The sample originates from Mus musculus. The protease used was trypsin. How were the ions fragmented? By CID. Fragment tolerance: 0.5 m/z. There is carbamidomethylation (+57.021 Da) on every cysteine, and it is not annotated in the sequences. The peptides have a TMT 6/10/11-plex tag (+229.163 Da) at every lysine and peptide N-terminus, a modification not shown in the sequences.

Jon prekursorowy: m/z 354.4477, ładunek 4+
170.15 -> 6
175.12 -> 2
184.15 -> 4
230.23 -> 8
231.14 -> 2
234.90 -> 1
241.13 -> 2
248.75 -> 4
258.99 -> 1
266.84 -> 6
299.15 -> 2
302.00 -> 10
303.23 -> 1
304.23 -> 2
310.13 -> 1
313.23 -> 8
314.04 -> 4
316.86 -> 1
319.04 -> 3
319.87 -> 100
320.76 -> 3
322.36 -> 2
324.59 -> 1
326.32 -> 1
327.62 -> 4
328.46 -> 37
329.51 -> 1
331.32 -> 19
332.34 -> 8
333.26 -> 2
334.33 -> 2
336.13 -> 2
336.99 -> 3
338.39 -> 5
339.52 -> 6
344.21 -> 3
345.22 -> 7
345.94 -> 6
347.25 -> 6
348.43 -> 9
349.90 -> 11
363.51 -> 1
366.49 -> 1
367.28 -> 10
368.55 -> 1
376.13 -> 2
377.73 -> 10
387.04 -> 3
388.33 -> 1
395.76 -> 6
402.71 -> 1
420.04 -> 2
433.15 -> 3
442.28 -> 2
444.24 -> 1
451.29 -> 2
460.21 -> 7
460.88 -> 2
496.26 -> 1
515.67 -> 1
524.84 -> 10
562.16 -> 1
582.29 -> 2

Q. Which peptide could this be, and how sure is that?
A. HEEEERK
Posterior probability: 99%

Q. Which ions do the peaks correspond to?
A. 376.13 y1; 331.32 y3 2+; 395.76 y4 2+; 524.84 y6 2+; 367.28 b1; 377.73 b4 2+; 349.90 p-H2O 4+

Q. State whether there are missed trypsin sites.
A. 1 found, after R6.